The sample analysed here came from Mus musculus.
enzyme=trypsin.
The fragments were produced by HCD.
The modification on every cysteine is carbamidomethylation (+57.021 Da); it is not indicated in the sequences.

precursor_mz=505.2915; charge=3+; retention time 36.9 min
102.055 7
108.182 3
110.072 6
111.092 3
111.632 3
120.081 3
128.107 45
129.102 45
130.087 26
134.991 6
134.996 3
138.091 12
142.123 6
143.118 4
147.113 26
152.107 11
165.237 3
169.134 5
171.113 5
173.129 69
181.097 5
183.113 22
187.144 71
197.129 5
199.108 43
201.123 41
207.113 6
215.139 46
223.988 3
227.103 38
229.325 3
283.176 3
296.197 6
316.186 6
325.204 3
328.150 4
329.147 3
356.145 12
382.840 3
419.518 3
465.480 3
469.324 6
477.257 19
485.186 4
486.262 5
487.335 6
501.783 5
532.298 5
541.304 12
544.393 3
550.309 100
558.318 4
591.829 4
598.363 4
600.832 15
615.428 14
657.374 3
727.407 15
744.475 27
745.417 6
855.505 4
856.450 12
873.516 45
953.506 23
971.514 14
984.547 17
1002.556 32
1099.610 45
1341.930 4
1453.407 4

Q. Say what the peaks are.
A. 102.06 is Imm-E, 129.10 is y1-H2O, 130.09 is y1-NH3, 147.11 is y1, 171.11 is internal-TP-CO, 173.13 is a2, 181.10 is internal-TP-H2O, 183.11 is b2-H2O, 187.14 is internal-TL-CO, 197.13 is internal-TL-H2O, 199.11 is internal-TP, 201.12 is b2, 215.14 is internal-TL, 227.10 is internal-PE, 296.20 is b3-H2O, 316.19 is internal-TLT, 328.15 is internal-TPE, 356.15 is internal-PEE, 469.32 is internal-ARLK, 485.19 is internal-PEEE, 501.78 is y8^2, 541.30 is y9-H2O^2, 544.39 is y4, 550.31 is y9^2, 591.83 is y10-H2O^2, 600.83 is y10^2, 615.43 is y5, 657.37 is y11^2, 744.48 is y6, 855.51 is y7-H2O, 873.52 is y7, 984.55 is y8-H2O, 1002.56 is y8, 1099.61 is y9

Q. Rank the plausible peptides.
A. VTLTPEEEARLKK 0.99

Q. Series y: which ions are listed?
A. y1, y4, y5, y6, y7, y8, y9, y10 and y11.